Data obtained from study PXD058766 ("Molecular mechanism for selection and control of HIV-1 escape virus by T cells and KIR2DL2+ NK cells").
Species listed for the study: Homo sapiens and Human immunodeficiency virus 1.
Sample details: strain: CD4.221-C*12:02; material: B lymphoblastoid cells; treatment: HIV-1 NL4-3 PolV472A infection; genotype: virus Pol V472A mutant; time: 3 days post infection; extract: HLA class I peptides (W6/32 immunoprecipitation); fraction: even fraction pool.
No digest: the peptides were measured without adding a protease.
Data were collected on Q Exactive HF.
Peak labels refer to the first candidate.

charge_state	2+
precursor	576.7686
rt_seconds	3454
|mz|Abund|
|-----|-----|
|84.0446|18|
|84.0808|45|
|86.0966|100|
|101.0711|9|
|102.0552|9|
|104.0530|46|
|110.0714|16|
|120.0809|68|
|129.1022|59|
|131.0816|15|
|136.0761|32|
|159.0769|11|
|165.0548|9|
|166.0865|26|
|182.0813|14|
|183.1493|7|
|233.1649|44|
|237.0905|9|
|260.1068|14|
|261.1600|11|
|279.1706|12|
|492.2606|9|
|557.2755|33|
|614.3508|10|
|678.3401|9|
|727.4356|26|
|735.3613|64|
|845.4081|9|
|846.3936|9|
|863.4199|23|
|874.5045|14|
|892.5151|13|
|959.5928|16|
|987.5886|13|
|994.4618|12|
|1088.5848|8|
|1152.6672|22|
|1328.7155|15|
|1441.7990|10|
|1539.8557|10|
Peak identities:
| m/z | ion |
|---|---|
| 237.09 | y2 |
| 492.26 | y4 |
| 678.34 | y5 |
| 735.36 | y6 |
| 863.42 | y7 |
| 994.46 | y8 |
| 159.08 | b2 |
| 845.41 | y7-H2O |
| 846.39 | y7-NH3 |
| 131.08 | a2 |
| 84.04 | Q-NH3 immonium |
| 101.07 | Q immonium |
| 104.05 | M immonium |
Likeliest peptide: SAMQGWRVSM (confidence 99%)
Modified residues: none
Calculated monoisotopic mass: 1151.5216 Da
Mass error: +0.9 ppm
Matched intensity: 27%
From protein: Protein phosphatase 1G (PPM1G, O15355)
Protein's organism: Homo sapiens
Measured neutral mass: 1151.523 Da
Order not fixed by the main ion series: S1-A2, R7-V8, S9-M10